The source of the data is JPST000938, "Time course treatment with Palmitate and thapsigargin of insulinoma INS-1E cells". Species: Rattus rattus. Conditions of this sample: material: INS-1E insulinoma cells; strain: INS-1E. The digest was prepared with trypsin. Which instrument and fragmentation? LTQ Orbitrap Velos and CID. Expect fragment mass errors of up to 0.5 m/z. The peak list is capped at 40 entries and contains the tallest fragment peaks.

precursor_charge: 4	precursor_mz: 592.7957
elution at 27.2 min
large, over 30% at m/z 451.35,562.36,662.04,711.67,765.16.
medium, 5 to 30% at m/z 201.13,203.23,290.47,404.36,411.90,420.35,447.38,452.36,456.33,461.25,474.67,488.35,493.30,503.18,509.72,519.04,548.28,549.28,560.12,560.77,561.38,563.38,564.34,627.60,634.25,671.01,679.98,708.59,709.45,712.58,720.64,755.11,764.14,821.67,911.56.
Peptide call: (itraq8)-VSM(ox)TTNTTDSVSDEEK(itraq8) (prob. 90%)
Modifications: an iTRAQ 8-plex tag on the N-terminus, oxidation on M3 and an iTRAQ 8-plex tag on K16
Elemental formula: C82[13C]14H162N24[15N]2O40S
Calculated mass: 2367.1573 Da
Matched intensity: 40%
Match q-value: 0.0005
Interpreted peaks: y1 at 451.35, y3 at 709.45, y5 at 911.56, y5^2+ at 456.33, y11^2+ at 765.16, b1 at 404.36, b10^2+ at 679.98, y2-18 at 562.36, b10-18^2+ at 671.01, y1 M+1 at 452.36, y2-18 M+1 at 563.38